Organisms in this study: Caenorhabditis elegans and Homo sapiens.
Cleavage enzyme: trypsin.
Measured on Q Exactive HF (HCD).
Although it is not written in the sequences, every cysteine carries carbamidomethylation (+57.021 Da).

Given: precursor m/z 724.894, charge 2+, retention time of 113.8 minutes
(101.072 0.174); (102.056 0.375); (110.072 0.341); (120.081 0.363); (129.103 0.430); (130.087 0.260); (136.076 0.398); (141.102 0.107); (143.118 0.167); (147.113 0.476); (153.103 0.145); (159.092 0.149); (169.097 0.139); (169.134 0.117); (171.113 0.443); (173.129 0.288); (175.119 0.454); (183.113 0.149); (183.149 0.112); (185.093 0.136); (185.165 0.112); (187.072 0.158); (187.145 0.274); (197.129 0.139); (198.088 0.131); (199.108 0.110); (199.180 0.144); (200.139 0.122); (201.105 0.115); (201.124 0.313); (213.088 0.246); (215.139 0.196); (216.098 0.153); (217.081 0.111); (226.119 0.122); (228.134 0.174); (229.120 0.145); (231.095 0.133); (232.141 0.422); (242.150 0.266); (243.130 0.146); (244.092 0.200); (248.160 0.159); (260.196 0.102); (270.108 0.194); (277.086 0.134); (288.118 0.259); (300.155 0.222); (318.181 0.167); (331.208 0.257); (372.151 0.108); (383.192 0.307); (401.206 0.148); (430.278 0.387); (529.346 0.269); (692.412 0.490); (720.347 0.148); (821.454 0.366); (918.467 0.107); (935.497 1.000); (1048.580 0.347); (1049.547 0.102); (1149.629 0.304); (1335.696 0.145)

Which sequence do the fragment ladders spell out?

The neutral mass is 1447.773 Da for the 2+ precursor at m/z 724.894.

y-ion series, C-terminus onward, starting at 19.018 (water plus a proton):
y1 175.119: +156.101 = R
y2 232.141: +57.022 = G
y3 331.208: +99.067 = V
y4 430.278: +99.070 = V
y5 529.346: +99.068 = V
y6 692.412: +163.066 = Y
y7 821.454: +129.042 = E
y8 935.497: +114.043 = N
y9 1048.580: +113.083 = L/I
y10 1149.629: +101.049 = T
y? 1335.696: +186.067 = a gap that fits W, or A + D, or E + G (order open)
Remainder from the last y ion to MH+: 113.08 = L/I

b fragments, read from the N-terminus, starting with one proton (1.007):
b2 171.113: +170.106 = a gap that fits A + V, or G + L/I (order open)
b3 300.155: +129.042 = E
b4 401.206: +101.051 = T

Joining the ladders at b 171.113 and y 1335.696: 57.02 = G

This spectrum was matched to LGETLNEYVVVGR, which has a computed mass of 1447.767 Da. These steps cannot tell L from I.

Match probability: 0.99
Peak identities:
mz,ion
175.119,y1 +R
232.141,y2 +G
331.208,y3 +V
430.278,y4 +V
529.346,y5 +V
692.412,y6 +Y
821.454,y7 +E
935.497,y8 +N
1048.580,y9 +L
1149.629,y10 +T
1335.696,y12 +GE
171.113,b2 +LG
300.155,b3 +E
401.206,b4 +T
918.467,y8-NH3
153.103,b2-H2O
383.192,b4-H2O
143.118,a2
187.072,int. GE
187.145,int. TL-CO
197.129,int. TL-H2O
200.139,int. LN-CO
215.139,int. TL
216.098,int. NE-CO
228.134,int. LN
244.092,int. NE
270.108,int. GET-H2O
288.118,int. GET
102.056,imm E
136.076,imm Y